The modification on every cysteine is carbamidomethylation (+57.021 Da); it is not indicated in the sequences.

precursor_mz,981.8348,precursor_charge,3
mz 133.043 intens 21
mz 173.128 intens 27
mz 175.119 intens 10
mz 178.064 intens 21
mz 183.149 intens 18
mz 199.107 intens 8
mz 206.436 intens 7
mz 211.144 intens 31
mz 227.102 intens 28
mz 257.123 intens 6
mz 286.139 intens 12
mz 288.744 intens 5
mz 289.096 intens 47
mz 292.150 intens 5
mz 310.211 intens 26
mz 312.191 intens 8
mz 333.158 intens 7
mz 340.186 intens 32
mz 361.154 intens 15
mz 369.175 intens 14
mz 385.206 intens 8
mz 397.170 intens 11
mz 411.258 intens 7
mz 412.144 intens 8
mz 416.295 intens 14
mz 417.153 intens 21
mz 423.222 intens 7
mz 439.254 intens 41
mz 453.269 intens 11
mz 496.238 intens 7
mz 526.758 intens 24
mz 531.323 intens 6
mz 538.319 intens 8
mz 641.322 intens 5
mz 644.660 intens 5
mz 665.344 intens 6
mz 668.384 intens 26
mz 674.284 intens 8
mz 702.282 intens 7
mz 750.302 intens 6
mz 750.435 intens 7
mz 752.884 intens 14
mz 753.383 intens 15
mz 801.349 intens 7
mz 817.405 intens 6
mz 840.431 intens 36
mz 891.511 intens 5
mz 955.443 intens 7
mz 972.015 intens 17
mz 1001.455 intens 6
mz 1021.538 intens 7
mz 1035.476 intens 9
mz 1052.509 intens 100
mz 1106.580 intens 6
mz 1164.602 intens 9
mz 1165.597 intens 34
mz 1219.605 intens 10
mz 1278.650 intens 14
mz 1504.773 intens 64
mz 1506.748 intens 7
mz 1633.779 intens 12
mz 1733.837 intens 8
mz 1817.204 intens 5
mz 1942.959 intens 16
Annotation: y1 +R (175.119) | y3 +LK (416.295) | y4 +D (531.323) | y5 +H (668.384) | y7 +GD (840.431) | y8 +D (955.443) | y9 +P (1052.509) | y9++ (526.758) | y10 +L (1165.597) | y13 +PEI (1504.773) | y13++ (752.884) | y14++ +E (817.405) | y17++ +PIV (972.015) | y18++ +V (1021.538) | b3 +SIC (361.154) | b9 (1001.455) | y9-NH3 (1035.476) | a2 (173.128) | a3 (333.158) | internal PI-CO (183.149) | internal EP-CO (199.107) | internal PI (211.144) | internal EP (227.102) | internal QQ (257.123) | internal N(+0.98)GI (286.139) | internal CQ (289.096) | internal IVP (310.211) | internal PEI (340.186) | internal N(+0.98)GIV (385.206) | internal CQQ (417.153) | internal PIVE (439.254) | internal PEIL (453.269) | internal PIVEPE (665.344) | imm. C(cam) (133.043) | y13++ isotope (753.383)
Leading candidate: SICQQN(+0.98)GIVPIVEPEILPDGDHDLKR, probability 75% or SICQQ(+0.98)NGIVPIVEPEILPDGDHDLKR, probability 10% or SICQ(+0.98)QNGIVPIVEPEILPDGDHDLKR, probability 10%
Precursor neutral mass: 2942.483 Da

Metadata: The sample derives from Homo sapiens. Conditions of this sample: clinical group: histologically normal; time: adult; material: B cells; extract: basic reversed-phase peptide fractionation; method: basic reversed-phase fractionation, LTQ Orbitrap Elite; fraction: 05. The fragmentation method was HCD.